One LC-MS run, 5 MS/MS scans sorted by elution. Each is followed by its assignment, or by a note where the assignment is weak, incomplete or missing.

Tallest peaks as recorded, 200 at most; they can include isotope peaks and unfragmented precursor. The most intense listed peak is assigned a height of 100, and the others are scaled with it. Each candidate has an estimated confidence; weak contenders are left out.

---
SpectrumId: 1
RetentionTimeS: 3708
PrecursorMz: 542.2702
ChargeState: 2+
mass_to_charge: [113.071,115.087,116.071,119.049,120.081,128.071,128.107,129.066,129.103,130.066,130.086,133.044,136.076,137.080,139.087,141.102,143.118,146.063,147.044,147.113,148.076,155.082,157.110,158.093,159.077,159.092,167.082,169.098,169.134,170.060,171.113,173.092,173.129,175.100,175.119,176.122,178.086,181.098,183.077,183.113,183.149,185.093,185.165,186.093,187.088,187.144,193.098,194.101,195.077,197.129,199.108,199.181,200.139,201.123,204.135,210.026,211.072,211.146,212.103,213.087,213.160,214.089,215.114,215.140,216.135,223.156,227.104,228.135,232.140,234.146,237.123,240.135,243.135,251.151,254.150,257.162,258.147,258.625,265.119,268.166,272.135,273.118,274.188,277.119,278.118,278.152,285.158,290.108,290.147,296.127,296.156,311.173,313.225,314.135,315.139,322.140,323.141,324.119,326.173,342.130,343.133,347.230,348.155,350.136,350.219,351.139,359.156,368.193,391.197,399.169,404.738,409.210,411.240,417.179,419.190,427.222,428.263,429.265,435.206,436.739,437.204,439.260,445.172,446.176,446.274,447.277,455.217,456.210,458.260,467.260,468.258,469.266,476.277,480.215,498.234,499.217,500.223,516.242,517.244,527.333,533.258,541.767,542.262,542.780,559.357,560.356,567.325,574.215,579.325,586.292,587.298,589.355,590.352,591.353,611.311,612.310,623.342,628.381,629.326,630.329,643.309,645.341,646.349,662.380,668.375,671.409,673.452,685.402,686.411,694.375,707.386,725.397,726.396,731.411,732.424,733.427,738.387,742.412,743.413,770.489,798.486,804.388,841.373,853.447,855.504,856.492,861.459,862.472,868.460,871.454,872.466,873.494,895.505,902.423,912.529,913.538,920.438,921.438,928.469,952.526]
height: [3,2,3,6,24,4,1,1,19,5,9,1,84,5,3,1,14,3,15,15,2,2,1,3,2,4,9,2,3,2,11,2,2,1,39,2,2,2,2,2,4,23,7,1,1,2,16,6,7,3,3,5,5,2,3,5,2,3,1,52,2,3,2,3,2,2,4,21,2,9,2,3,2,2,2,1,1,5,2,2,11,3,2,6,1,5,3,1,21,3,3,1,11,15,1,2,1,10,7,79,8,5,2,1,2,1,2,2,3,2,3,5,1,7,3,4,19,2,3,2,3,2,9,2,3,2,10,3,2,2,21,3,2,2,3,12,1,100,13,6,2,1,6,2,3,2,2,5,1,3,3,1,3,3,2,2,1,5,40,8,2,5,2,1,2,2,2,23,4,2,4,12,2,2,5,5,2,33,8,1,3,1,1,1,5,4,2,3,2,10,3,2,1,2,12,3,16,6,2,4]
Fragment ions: 175.119 is y1, 290.147 is y2, 419.190 is y3, 516.242 is y4, 258.625 is y4(2+), 629.326 is y5, 742.412 is y6, 871.454 is y7, 928.469 is y8, 213.087 is b2, 342.130 is b3, 455.217 is b4, 157.110 is y1-H2O, 158.093 is y1-NH3, 272.135 is y2-H2O, 273.118 is y2-NH3, 498.234 is y4-H2O, 499.217 is y4-NH3, 611.311 is y5-H2O, 853.447 is y7-H2O, 427.222 is y7-H2O(2+), 195.077 is b2-H2O, 324.119 is b3-H2O, 437.204 is b4-H2O, 128.071 is a1, 185.093 is a2, 314.135 is a3, 183.149 is LP-CO internal, 199.108 is PE-CO internal, 211.146 is LP internal, 215.140 is EL-CO internal, 227.104 is PE internal, 243.135 is EL internal, 176.122 is y1 M+1, 214.089 is b2 M+1, 315.139 is a3 M+1, 343.133 is b3 M+1, 500.223 is y4-NH3 M+1, 517.244 is y4 M+1, 630.329 is y5 M+1, 743.413 is y6 M+1
Rank 1: (+26.02)-EGELLPEDR
Probability: 0.90
Mass error: +1.3 ppm

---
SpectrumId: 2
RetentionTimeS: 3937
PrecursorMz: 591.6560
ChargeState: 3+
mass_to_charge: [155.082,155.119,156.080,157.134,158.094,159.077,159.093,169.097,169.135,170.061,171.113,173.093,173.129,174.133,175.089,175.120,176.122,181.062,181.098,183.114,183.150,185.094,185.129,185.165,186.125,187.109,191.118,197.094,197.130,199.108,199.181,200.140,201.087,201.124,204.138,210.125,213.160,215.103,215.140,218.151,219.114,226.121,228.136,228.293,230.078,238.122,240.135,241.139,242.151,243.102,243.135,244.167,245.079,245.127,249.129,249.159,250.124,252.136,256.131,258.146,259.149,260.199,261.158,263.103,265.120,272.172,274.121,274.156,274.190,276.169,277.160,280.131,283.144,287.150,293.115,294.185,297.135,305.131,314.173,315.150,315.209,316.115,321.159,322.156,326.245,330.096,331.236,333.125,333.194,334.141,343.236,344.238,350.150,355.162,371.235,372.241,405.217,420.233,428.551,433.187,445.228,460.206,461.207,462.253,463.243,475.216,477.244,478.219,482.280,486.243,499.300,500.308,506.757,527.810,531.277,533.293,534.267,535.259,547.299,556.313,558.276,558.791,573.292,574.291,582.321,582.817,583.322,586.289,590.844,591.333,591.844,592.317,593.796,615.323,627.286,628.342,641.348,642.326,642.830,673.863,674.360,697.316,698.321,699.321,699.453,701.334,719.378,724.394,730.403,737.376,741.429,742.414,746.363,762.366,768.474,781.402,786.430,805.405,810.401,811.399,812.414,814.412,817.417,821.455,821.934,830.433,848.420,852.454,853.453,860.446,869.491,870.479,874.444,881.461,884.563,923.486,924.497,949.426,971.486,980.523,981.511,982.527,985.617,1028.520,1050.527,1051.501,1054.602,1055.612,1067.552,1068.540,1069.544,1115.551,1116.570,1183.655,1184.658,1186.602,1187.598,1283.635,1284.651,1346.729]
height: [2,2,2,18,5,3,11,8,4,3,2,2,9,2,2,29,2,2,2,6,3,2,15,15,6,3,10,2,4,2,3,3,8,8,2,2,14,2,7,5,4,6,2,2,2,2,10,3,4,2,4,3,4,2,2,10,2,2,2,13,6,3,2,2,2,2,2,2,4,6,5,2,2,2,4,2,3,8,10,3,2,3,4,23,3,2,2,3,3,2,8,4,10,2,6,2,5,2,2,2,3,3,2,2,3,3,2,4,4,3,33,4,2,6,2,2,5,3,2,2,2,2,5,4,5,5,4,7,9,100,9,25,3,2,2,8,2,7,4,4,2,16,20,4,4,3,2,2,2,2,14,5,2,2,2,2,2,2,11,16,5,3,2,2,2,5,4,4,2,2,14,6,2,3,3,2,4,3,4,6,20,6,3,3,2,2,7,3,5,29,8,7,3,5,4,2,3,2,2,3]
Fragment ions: 175.120 is y1, 274.190 is y2, 499.300 is y4, 628.342 is y5, 741.429 is y6, 869.491 is y7, 1054.602 is y8, 527.810 is y8(2+), 1183.655 is y9, 1346.729 is y10, 673.863 is y10(2+), 730.403 is y11(2+), 830.433 is y13(2+), 185.129 is b2, 314.173 is b3, 719.378 is b6, 158.094 is y1-NH3, 482.280 is y4-NH3, 724.394 is y6-NH3, 852.454 is y7-NH3, 821.934 is y13-NH3(2+), 157.134 is a2, 355.162 is EPQ internal, 556.313 is EK(+57.02)QL internal, 176.122 is y1 M+1, 500.308 is y4 M+1, 674.360 is y10(2+) M+1, 853.453 is y7-NH3 M+1, 1055.612 is y8 M+1, 1184.658 is y9 M+1
Rank 1: IAELYEK(+57.02)QLEPQVR
Probability: 0.75

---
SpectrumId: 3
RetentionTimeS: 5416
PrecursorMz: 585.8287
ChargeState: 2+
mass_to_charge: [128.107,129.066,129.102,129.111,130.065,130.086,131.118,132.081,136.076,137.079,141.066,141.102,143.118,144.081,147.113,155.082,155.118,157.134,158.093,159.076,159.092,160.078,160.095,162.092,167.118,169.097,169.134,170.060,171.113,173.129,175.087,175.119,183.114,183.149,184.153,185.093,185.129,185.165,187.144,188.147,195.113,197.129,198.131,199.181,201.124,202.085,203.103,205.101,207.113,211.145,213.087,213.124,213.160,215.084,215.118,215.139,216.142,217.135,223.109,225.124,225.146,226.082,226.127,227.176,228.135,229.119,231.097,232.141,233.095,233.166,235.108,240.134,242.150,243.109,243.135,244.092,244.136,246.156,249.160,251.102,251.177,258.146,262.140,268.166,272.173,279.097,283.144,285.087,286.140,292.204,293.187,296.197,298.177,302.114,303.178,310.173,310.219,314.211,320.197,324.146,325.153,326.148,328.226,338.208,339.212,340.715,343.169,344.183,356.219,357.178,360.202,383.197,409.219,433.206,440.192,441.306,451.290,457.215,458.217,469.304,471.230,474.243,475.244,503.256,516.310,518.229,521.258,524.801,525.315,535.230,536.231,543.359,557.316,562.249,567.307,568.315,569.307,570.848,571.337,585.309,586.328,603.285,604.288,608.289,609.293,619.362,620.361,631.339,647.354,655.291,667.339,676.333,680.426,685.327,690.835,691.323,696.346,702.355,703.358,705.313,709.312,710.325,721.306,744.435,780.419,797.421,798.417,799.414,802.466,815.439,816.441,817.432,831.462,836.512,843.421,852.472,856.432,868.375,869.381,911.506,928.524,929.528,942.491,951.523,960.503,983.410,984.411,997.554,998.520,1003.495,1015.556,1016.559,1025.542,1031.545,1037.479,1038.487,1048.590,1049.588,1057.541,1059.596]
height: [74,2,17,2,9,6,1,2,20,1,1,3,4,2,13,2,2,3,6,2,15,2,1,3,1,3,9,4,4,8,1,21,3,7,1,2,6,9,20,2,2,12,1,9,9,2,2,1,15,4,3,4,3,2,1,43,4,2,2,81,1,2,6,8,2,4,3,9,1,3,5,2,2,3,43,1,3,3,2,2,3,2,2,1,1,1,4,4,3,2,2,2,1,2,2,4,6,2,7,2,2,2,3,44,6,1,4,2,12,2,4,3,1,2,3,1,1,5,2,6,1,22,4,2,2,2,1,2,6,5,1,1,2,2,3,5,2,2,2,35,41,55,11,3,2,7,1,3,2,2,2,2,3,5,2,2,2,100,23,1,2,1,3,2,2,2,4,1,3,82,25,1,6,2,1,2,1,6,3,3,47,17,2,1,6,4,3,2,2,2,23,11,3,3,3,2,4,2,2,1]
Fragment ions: 175.119 is y1, 232.141 is y2, 360.202 is y3, 474.243 is y4, 603.285 is y5, 702.355 is y6, 815.439 is y7, 928.524 is y8, 1015.556 is y9, 243.135 is b2, 356.219 is b3, 469.304 is b4, 158.093 is y1-NH3, 343.169 is y3-NH3, 457.215 is y4-NH3, 685.327 is y6-NH3, 797.421 is y7-H2O, 798.417 is y7-NH3, 997.554 is y9-H2O, 998.520 is y9-NH3, 225.124 is b2-H2O, 338.208 is b3-H2O, 451.290 is b4-H2O, 128.107 is a1, 215.139 is a2, 328.226 is a3, 441.306 is a4, 173.129 is SL-CO internal, 183.114 is SL-H2O internal, 185.165 is LV-CO internal, 199.181 is LL-CO internal, 201.124 is SL internal, 213.160 is LV internal, 226.082 is EN-H2O internal, 227.176 is LL internal, 229.119 is VE internal, 243.109 is NQ internal, 244.092 is EN internal, 296.197 is SLL-H2O internal, 314.211 is SLL internal, 129.111 is a1 M+1, 216.142 is a2 M+1, 226.127 is b2-H2O M+1, 244.136 is b2 M+1, 339.212 is b3-H2O M+1, 458.217 is y4-NH3 M+1, 475.244 is y4 M+1, 604.288 is y5 M+1, 703.358 is y6 M+1, 799.414 is y7-NH3 M+1, 816.441 is y7 M+1, 929.528 is y8 M+1, 1016.559 is y9 M+1
Rank 1: (+42.01)-LSLLVENQGR
Probability: 0.85
Molecular formula: C50H87N15O17; Mass error: +2.1 ppm

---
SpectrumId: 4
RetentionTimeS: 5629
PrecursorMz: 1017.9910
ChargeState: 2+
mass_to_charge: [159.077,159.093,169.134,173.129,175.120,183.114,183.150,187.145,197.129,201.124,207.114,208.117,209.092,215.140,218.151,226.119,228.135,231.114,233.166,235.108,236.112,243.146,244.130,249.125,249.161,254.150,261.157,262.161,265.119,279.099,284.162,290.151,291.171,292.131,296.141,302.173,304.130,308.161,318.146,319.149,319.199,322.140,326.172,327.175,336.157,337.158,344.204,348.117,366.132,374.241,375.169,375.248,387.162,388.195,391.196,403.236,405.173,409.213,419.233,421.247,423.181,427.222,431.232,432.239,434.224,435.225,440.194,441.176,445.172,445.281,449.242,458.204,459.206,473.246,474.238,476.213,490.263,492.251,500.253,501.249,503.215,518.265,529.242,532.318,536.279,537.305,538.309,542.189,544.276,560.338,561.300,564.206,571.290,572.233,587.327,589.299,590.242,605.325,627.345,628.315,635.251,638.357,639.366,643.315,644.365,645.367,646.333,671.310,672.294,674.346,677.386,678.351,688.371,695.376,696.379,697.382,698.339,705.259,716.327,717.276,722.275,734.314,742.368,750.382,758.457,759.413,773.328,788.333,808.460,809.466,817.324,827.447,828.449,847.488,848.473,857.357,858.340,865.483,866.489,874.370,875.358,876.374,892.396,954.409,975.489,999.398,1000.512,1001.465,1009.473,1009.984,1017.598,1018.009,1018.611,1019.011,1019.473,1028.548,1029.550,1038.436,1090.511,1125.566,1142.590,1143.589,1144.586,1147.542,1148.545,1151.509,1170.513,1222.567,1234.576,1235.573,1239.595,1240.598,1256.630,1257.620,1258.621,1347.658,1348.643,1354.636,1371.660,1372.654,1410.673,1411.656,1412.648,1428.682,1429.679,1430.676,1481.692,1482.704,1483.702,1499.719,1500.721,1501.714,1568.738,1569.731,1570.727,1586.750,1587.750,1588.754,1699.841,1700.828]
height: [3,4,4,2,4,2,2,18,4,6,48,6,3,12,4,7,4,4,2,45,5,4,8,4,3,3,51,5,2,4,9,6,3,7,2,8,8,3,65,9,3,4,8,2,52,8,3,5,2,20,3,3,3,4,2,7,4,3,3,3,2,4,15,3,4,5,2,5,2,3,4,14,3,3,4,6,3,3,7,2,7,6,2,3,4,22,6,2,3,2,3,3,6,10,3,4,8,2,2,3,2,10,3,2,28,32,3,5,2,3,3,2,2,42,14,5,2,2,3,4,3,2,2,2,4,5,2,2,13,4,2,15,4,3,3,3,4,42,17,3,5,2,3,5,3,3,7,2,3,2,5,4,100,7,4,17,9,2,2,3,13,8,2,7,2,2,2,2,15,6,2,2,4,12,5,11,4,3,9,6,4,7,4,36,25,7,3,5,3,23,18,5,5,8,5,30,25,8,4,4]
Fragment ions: 261.157 is y2, 374.241 is y3, 537.305 is y4, 638.357 is y5, 695.376 is y6, 808.460 is y7, 865.483 is y8, 1028.548 is y9, 1142.590 is y10, 1257.620 is y11, 1371.660 is y12, 1428.682 is y13, 1499.719 is y14, 1586.750 is y15, 1699.841 is y16, 235.108 is b2, 336.157 is b3, 449.242 is b4, 536.279 is b5, 1170.513 is b11, 243.146 is y2-H2O, 244.130 is y2-NH3, 678.351 is y6-NH3, 1125.566 is y10-NH3, 1239.595 is y11-H2O, 1354.636 is y12-NH3, 1410.673 is y13-H2O, 1411.656 is y13-NH3, 1482.704 is y14-NH3, 1568.738 is y15-H2O, 1569.731 is y15-NH3, 318.146 is b3-H2O, 431.232 is b4-H2O, 518.265 is b5-H2O, 589.299 is b6-H2O, 876.374 is b9-NH3, 207.114 is a2, 308.161 is a3, 421.247 is a4, 159.077 is SA internal, 173.129 is LS-CO internal, 183.114 is LS-H2O internal, 187.145 is TL-CO internal, 197.129 is TL-H2O internal, 201.124 is LS internal, 215.140 is TL internal, 228.135 is IN internal, 231.114 is FT-H2O internal, 249.125 is FT internal, 265.119 is TY internal, 284.162 is TLS-H2O internal, 302.173 is TLS internal, 304.130 is GTY-H2O internal, 322.140 is GTY internal, 435.225 is LGTY internal, 492.251 is TYIN internal, 208.117 is a2 M+1, 236.112 is b2 M+1, 262.161 is y2 M+1, 319.149 is b3-H2O M+1, 337.158 is b3 M+1, 375.248 is y3 M+1, 432.239 is b4-H2O M+1, 538.309 is y4 M+1, 696.379 is y6 M+1, 697.382 is y6 M+2, 809.466 is y7 M+1, 866.489 is y8 M+1, 1029.550 is y9 M+1, 1143.589 is y10 M+1, 1144.586 is y10 M+2, 1240.598 is y11-H2O M+1, 1258.621 is y11 M+1, 1372.654 is y12 M+1, 1412.648 is y13-NH3 M+1, 1429.679 is y13 M+1, 1430.676 is y13 M+2, 1483.702 is y14-NH3 M+1, 1500.721 is y14 M+1, 1501.714 is y14 M+2, 1570.727 is y15-NH3 M+1, 1587.750 is y15 M+1, 1588.754 is y15 M+2
Rank 1: SFTLSAGNN(+0.98)NYGLGTYINK
Probability: 0.85
Not ruled out: SFTLSAGN(+0.98)NNYGLGTYINK [0.10]
Molecular formula: C90H135N23O31; Mass error: -1.0 ppm

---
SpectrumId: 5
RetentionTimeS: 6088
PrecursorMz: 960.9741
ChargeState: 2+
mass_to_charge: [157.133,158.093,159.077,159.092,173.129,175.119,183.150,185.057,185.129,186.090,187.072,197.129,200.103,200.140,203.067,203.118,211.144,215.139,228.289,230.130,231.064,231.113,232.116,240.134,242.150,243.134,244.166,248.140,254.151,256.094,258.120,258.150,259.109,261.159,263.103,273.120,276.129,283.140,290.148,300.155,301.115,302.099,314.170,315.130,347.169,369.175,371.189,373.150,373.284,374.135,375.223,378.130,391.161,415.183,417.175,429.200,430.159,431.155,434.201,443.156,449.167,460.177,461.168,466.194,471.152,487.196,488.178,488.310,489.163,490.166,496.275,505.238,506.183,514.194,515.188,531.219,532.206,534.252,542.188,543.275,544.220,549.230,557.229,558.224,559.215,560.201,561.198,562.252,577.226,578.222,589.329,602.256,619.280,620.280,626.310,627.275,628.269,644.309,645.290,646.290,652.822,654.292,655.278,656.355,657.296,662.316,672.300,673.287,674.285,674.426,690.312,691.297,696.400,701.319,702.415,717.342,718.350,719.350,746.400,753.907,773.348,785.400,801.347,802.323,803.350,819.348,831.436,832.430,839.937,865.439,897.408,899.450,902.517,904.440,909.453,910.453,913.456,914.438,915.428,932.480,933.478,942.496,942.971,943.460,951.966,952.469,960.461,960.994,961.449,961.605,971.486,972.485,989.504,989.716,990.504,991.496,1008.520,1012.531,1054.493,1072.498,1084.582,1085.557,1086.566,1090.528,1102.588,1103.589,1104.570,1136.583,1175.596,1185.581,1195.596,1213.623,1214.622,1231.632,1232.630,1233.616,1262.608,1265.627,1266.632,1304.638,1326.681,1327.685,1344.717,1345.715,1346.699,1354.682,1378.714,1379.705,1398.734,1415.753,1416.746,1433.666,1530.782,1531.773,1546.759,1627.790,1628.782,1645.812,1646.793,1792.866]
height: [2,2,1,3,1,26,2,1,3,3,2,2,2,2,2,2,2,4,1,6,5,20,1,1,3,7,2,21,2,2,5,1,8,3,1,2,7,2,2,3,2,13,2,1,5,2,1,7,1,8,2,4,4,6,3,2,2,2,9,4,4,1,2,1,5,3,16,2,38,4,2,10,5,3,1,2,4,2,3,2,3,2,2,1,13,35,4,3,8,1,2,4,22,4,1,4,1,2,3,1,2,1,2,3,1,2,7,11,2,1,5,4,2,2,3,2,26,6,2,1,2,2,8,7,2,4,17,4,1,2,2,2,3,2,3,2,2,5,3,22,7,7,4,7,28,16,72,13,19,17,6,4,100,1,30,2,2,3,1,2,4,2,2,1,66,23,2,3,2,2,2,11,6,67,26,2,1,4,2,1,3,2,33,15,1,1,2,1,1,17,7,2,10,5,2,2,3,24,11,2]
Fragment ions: 175.119 is y1, 290.148 is y2, 347.169 is y3, 434.201 is y4, 505.238 is y5, 619.280 is y6, 718.350 is y7, 831.436 is y8, 932.480 is y9, 989.504 is y10, 1102.588 is y11, 1231.632 is y12, 1344.717 is y13, 1415.753 is y14, 1530.782 is y15, 1645.812 is y16, 1792.866 is y17, 391.161 is b3, 577.226 is b5, 690.312 is b6, 819.348 is b7, 158.093 is y1-NH3, 273.120 is y2-NH3, 417.175 is y4-NH3, 602.256 is y6-NH3, 701.319 is y7-NH3, 971.486 is y10-H2O, 1084.582 is y11-H2O, 1085.557 is y11-NH3, 1213.623 is y12-H2O, 1398.734 is y14-NH3, 1627.790 is y16-H2O, 1628.782 is y16-NH3, 259.109 is b2-NH3, 373.150 is b3-H2O, 374.135 is b3-NH3, 488.178 is b4-H2O, 489.163 is b4-NH3, 559.215 is b5-H2O, 560.201 is b5-NH3, 672.300 is b6-H2O, 673.287 is b6-NH3, 801.347 is b7-H2O, 802.323 is b7-NH3, 1072.498 is b10-H2O, 1185.581 is b11-H2O, 248.140 is a2, 549.230 is a5, 662.316 is a6, 951.966 is p-H2O(2+), 157.133 is AL-CO internal, 159.077 is GT internal, 185.129 is AL internal, 186.090 is NA internal, 187.072 is DA internal, 197.129 is TI-H2O internal, 203.067 is N(+0.98)D-CO internal, 215.139 is TI internal, 231.064 is N(+0.98)D internal, 243.134 is LE internal, 263.103 is FN(+0.98) internal, 300.155 is DAL internal, 302.099 is N(+0.98)DA internal, 314.170 is ALE internal, 378.130 is FN(+0.98)D internal, 415.183 is N(+0.98)DAL internal, 429.200 is DALE internal, 449.167 is FN(+0.98)DA internal, 490.166 is b4-NH3 M+1, 620.280 is y6 M+1, 674.285 is b6-NH3 M+1, 719.350 is y7 M+1, 933.478 is y9 M+1, 952.469 is p-H2O(2+) M+1, 972.485 is y10-H2O M+1, 990.504 is y10 M+1, 1086.566 is y11-NH3 M+1, 1103.589 is y11 M+1, 1214.622 is y12-H2O M+1, 1232.630 is y12 M+1, 1345.715 is y13 M+1, 1416.746 is y14 M+1, 1531.773 is y15 M+1
Rank 1: QFN(+0.98)DALELGTIVNASGDR
Probability: 0.99
Molecular formula: C81H129N23O31; Mass error: +5.8 ppm

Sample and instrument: Origin (species): Bombyx mori. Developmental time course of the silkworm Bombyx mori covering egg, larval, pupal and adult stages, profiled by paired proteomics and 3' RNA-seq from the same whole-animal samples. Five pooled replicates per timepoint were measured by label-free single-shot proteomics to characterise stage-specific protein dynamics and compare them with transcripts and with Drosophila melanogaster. The enzyme used for digestion was trypsin. Which instrument and fragmentation? Orbitrap Exploris 480 and HCD.